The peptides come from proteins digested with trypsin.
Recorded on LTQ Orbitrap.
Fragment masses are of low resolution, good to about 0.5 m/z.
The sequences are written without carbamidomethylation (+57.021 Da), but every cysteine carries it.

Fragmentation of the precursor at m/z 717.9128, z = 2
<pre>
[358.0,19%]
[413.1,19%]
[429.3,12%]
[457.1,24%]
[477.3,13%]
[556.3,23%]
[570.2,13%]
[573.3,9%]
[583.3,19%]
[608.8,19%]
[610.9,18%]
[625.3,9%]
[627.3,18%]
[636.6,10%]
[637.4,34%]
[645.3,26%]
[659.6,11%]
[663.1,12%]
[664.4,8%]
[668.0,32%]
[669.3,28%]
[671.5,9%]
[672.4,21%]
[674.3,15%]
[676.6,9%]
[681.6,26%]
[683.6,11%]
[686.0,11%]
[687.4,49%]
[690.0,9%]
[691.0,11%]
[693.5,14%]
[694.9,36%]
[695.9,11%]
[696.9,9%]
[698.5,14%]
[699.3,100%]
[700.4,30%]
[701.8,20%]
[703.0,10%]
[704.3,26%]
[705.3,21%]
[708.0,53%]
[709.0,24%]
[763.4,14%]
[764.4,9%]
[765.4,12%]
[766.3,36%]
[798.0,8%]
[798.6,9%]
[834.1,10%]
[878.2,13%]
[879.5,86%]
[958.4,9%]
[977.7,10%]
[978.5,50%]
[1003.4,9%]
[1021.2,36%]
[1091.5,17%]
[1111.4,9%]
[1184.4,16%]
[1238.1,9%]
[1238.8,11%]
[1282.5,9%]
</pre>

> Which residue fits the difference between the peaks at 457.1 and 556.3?
The interval measures 99.2 and matches valine (V), residue mass 99.1.

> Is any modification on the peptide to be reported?
Yes, the peptide has a heavy SILAC label on K12.

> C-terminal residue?
K = lysine.

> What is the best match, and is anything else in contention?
{"VPFLVLECPNLK(+6.02)": "near certain"}

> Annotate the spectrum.
- 879.5: y7
- 978.5: y8
- 766.3: y6
- 637.4: y5
- 669.3: b6
- 457.1: b4
- 556.3: b5
- 1091.5: y9
- 477.3: y4
- 429.3: a4
- 1238.8: y10
- 1282.5: b11
- 958.4: b8

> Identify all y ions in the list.
y4, y5, y6, y7, y8, y9 and y10.

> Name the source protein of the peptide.
Oligosaccharyltransferase complex subunit OSTC (Ostc, Q78XF5), residues 7 to 18.